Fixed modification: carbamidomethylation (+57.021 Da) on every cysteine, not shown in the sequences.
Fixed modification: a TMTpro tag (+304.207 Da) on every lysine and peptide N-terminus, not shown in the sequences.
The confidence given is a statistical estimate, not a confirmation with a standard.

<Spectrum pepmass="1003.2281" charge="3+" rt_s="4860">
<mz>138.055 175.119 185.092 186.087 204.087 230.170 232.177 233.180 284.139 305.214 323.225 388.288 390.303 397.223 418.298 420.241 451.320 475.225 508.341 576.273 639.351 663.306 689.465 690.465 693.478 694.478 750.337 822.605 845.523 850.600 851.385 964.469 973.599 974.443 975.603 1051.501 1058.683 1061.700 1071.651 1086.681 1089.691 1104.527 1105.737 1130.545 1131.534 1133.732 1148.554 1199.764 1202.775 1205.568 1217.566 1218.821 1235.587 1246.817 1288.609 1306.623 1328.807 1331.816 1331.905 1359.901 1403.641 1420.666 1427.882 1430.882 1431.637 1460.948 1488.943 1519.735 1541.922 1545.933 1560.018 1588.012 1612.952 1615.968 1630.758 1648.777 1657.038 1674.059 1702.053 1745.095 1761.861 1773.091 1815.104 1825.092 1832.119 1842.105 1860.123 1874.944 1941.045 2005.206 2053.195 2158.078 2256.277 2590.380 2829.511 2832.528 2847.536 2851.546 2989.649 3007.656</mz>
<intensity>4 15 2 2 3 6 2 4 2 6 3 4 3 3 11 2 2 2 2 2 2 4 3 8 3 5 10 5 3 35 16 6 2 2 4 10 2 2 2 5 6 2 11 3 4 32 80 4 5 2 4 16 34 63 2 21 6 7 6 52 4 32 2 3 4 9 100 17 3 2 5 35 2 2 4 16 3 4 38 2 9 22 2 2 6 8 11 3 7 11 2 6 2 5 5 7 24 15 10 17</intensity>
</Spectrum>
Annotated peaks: 175.12 y1+; 475.23 y4+; 576.27 y5+; 663.31 y6+; 750.34 y7+; 851.39 y8+; 964.47 y9+; 1051.50 y10+; 1148.55 y11+; 1235.59 y12+; 1306.62 y13+; 1420.67 y14+; 1519.74 y15+; 1648.78 y16+; 1761.86 y17+; 1874.94 y18+; 2158.08 y20+; 2590.38 y21+; 418.30 b1+; 850.60 b2+; 1133.73 b4+; 1246.82 b5+; 1359.90 b6+; 1488.94 b7+; 1588.01 b8+; 1702.05 b9+; 1773.09 b10+; 1860.12 b11+; 1130.55 y11-H2O+; 1131.53 y11-NH3+; 1217.57 y12-H2O+; 1288.61 y13-H2O+; 1403.64 y14-NH3+; 1630.76 y16-H2O+; 1842.11 b11-H2O+; 390.30 a1+; 822.61 a2+; 1105.74 a4+; 1218.82 a5+; 1331.91 a6+; 1460.95 a7+; 1560.02 a8+; 1674.06 a9+; 1745.10 a10+; 1832.12 a11+; 3007.66 precursor+; 185.09 internal SP; 186.09 internal NA; 284.14 internal PW; 397.22 internal PWL; 639.35 internal PWLIE; 305.21 tag ion
Sequence: LKPWLIEVNASPSLTSSTANDR
Match confidence: 0.99
Mods: only the fixed ones | Theoretical neutral mass: 3006.6635 Da | Mass error: -0.4 ppm | Bonds covered: 18 of 21 | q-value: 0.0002 | Protein match: Polyglutamylase complex subunit TTLL1 (Ttll1, Q5PPI9) | Protein positions: 320-341 | Organism: Rattus norvegicus | Observed mass: 3006.662 Da

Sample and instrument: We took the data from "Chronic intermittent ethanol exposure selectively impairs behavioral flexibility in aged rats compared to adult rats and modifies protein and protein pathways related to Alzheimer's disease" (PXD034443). The sample was prepared from Rattus norvegicus. Sample conditions: material: hippocampus; time: aged (70 weeks old at start); tmt mix: ethanol gavage and water gavage rats; fraction: 20. The enzyme used for digestion was trypsin. The mass spectrometer was Q Exactive HF.